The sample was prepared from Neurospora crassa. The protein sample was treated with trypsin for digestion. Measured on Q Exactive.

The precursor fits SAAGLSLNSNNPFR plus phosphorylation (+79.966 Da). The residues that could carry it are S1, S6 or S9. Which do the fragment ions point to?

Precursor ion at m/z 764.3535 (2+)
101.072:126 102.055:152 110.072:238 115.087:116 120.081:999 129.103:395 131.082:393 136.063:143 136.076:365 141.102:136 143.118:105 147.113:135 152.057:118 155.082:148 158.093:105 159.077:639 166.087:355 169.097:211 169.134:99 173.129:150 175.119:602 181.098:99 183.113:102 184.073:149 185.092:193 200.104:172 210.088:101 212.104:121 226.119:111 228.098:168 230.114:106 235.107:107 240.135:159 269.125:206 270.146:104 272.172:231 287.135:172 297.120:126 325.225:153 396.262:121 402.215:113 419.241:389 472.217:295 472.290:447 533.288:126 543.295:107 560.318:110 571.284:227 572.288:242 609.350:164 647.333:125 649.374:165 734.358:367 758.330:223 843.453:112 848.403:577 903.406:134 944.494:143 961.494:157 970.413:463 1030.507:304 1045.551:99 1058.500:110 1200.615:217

y6 at 734.358, y7 at 848.403 and y8 at 961.494: consistent with S6, not with S9. S6 accounts for b2 at 159.077, b3 at 230.114 and b4 at 287.135, which S1 cannot do. The modification lies on S6, hence SAAGLS[+79.9663]LNSNNPFR.

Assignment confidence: 0.99
Fragment matches: immonium F 120.081, a2 131.082, y1-NH3 158.093, b2 159.077, y1 175.119, AAG internal 200.104, b3-H2O 212.104, b3 230.114, b4-H2O 269.125, b4 287.135, y3-NH3 402.215, y3 419.241, y4 533.288, y5 647.333, y6 734.358, y7 848.403, y8 961.494, y9-H3PO4 1030.507, y11-H3PO4 1200.615